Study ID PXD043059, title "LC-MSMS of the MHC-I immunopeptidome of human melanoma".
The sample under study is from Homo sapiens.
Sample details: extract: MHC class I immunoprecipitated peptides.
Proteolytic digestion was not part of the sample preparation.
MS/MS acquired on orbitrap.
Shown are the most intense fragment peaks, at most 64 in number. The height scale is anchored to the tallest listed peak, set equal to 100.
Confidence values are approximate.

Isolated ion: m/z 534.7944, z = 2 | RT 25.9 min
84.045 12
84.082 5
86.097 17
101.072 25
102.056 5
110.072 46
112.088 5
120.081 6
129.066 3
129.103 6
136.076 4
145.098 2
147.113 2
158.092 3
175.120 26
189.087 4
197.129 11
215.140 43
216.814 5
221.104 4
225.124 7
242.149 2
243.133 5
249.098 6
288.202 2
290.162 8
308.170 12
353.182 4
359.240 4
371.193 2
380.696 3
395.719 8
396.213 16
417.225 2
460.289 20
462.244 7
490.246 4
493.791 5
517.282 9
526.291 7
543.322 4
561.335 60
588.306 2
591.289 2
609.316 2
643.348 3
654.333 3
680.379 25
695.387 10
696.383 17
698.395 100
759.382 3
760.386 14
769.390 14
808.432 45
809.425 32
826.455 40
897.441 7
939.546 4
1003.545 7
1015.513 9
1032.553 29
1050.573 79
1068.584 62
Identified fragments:
84.05: E-H2O immonium
86.10: L/I immonium
101.07: Q immonium
102.06: a1
110.07: H immonium
112.09: R-NH3 immonium
158.09: y1-NH3
175.12: y1
215.14: a2
225.12: b2-H2O
242.15: internal IQ
243.13: b2
288.20: y2
353.18: b3-H2O
359.24: y3
371.19: b3
460.29: y4
490.25: b4-H2O
543.32: y5-H2O
561.34: y5
591.29: b5-H2O
680.38: y6-H2O
698.40: y6
808.43: y7-H2O
809.43: y7-NH3
826.46: y7
939.55: y8
1068.58: parent
Leading candidate: EIQHTTALR
How sure: 99%
PTMs: none | Elemental formula: C45H77N15O15 | Cleavages seen: 8 of 8 | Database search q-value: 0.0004 | Source protein: E3 ubiquitin-protein ligase TRIM65 (TRIM65, Q6PJ69) | Location: 192-200 | Stretches of unproven order: none